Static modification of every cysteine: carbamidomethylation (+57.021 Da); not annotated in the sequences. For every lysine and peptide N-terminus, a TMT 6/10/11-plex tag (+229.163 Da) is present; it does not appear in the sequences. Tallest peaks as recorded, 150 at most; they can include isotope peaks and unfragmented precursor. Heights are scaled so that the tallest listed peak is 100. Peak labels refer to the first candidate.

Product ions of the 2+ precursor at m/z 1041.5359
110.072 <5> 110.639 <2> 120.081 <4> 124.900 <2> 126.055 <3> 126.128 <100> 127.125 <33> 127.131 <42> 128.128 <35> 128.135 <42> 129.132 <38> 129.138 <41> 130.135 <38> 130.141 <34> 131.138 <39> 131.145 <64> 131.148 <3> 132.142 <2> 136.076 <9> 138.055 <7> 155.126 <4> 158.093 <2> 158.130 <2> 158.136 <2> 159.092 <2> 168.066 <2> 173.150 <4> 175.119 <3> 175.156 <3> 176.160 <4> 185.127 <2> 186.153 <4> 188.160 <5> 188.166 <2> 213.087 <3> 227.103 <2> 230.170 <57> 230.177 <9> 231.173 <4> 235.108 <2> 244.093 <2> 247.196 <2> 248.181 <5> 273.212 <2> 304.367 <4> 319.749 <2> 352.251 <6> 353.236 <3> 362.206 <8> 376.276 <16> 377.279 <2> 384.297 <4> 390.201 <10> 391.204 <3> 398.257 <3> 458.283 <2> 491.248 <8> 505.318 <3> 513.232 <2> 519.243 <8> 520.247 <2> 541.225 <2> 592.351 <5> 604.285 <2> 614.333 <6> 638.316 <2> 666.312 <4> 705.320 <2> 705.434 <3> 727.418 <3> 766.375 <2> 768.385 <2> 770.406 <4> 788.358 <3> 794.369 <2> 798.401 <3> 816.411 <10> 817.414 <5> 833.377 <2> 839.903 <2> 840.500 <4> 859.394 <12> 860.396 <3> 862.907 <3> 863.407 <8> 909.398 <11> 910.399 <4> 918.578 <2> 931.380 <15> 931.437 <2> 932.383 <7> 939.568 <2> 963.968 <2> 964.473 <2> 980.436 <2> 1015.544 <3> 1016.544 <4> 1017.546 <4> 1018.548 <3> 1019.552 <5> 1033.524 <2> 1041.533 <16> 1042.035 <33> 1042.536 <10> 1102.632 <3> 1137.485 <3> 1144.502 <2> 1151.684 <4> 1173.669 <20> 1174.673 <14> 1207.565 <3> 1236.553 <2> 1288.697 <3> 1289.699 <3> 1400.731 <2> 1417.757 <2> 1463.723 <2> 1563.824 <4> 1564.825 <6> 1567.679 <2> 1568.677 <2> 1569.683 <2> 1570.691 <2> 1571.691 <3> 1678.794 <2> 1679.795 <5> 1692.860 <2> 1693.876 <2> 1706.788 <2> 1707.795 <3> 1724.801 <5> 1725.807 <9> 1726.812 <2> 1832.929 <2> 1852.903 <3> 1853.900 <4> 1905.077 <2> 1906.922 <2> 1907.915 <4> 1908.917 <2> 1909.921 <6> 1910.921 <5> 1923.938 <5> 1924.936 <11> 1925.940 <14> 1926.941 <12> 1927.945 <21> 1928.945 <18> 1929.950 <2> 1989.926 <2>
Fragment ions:
immonium F	120.081
reporter	126.128
reporter	127.125
reporter	127.131
reporter	128.128
reporter	128.135
reporter	129.132
reporter	129.138
reporter	130.135
reporter	130.141
reporter	131.138
reporter	131.145
reporter	131.148
reporter iso1	132.142
immonium Y	136.076
tag ion	230.170
tag ion iso1	231.173
a1	362.206
y1	376.276
y1 iso1	377.279
b1	390.201
b1 iso1	391.204
a2	491.248
b2	519.243
b2 iso1	520.247
y3	614.333
a3	638.316
b3	666.312
y4	727.418
a4	766.375
b4	794.369
y5	840.500
b5	909.398
b5 iso1	910.399
y6	939.568
b6	980.436
precursor^2	1041.533
precursor^2 iso1	1042.035
precursor^2 iso2	1042.536
y7	1102.632
y8	1173.669
y8 iso1	1174.673
y9	1288.697
y9 iso1	1289.699
y11	1563.824
y11 iso1	1564.825
a12	1678.794
y12	1692.860
y12 iso1	1693.876
b12	1706.788
b12 iso1	1707.795
Leading candidate: CEFQDAYVLLSEK, carrying a sodium ion in place of a proton (+21.982 Da) at an undetermined site
P(correct): 90%
Alternatives: -
From protein: 60 kDa heat shock protein, mitochondrial (HSPD1, P10809)
Position in protein: 237-249
Taxon: Homo sapiens
Observed mass: 2081.057 Da

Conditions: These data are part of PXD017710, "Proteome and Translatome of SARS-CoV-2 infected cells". organism=Homo sapiens. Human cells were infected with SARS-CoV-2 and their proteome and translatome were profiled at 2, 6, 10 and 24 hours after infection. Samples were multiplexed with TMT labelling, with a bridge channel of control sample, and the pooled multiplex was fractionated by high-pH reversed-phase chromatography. Conditions of this sample: run type: fraction series; material: cells; fraction: 4. Cleaved with trypsin. The peptide ions were fragmented by HCD; the mass spectrometer was Q Exactive HF.